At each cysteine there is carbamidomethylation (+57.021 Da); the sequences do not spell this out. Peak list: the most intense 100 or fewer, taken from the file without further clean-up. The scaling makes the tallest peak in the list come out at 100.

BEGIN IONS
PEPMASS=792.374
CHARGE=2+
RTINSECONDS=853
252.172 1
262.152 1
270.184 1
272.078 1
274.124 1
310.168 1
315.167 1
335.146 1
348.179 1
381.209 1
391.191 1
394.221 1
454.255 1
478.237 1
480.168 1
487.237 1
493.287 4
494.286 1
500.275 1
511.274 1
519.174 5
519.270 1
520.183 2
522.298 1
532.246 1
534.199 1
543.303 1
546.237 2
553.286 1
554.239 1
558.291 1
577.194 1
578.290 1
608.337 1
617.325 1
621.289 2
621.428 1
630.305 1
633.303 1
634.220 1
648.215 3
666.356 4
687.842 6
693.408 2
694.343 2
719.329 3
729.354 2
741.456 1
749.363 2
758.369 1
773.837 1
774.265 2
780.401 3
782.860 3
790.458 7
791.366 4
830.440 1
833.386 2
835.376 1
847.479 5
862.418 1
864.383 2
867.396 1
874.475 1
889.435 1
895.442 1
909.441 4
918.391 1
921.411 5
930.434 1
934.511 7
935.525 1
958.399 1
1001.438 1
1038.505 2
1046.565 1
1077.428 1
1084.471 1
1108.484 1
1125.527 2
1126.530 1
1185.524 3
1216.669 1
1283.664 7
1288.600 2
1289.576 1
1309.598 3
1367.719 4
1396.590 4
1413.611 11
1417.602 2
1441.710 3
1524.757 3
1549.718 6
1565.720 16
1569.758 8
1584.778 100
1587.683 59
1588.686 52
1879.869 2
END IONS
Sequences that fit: {"(fo)-IKETYGDTEAICR": "35%"}
Fragment assignments:
| m/z | ion |
|---|---|
| 921.411 | y8 |
| 1185.524 | y10 |
| 749.363 | y6 |
| 864.383 | y7 |
| 835.376 | b7 |
| 500.275 | b4 |
| 381.209 | b3-H2O |
| 1084.471 | y9 |
| 519.270 | y4 |
| 630.305 | y5-H2O |
| 335.146 | y2 |
| 270.184 | b2 |
| 252.172 | b2-H2O |

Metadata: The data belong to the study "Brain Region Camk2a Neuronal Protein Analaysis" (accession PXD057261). The sample originates from Mus musculus. Camk2a+ excitatory neurons in mice were labelled in vivo with a cell-type-specific BONCAT tool (mutant PheRS expressed under Camk2a-Cre), brain regions were dissected, and labelled nascent proteins were enriched and analysed by LC-MS. These runs compare cortex from a BONCAT transgenic mouse with a wild-type background control to identify labelled neuronal proteins. The sample: extract: BONCAT-labelled protein enrichment (DBCO beads). Protease: trypsin. Recorded on timsTOF Pro.